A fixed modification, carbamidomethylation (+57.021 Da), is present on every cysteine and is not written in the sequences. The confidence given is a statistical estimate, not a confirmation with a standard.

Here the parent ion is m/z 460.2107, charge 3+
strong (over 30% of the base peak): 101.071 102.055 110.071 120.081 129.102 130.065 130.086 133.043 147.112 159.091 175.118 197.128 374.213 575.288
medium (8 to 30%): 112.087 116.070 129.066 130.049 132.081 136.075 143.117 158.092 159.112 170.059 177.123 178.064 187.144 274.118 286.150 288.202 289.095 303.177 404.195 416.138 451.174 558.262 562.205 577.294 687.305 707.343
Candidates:
1. WSCQLENSAQR | 0.99
Modified residues: only the fixed ones
Intensity explained: 48%
Bonds covered: 6 of 10
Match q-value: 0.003
Precursor neutral mass: 1377.610 Da
Residues the ladder does not order: W1-S2, C3-Q4, L5-E6, N7-S8
Identified fragments:
101.071,imm Q
102.055,imm E
112.087,imm R-NH3
133.043,imm C(cam)
158.092,y1-NH3
159.091,imm W
175.118,y1
274.118,b2
286.150,y2-NH3
303.177,y2
374.213,y3
416.138,b3-H2O
558.262,y5-NH3
562.205,b4
575.288,y5
687.305,y6-NH3

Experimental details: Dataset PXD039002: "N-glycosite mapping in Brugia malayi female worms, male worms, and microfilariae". Species sampled: Brugia malayi. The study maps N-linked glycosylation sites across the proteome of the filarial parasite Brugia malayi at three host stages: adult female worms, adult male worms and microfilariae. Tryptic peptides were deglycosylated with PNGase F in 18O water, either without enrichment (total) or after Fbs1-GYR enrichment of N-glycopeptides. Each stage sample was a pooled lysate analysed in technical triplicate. Sample details: material: microfilariae; time: microfilariae; treatment: PNGase F deglycosylation in 18O water; extract: total tryptic peptides (no enrichment). The proteins had been digested by trypsin. Fragmentation was carried out by HCD, with Q Exactive as the instrument.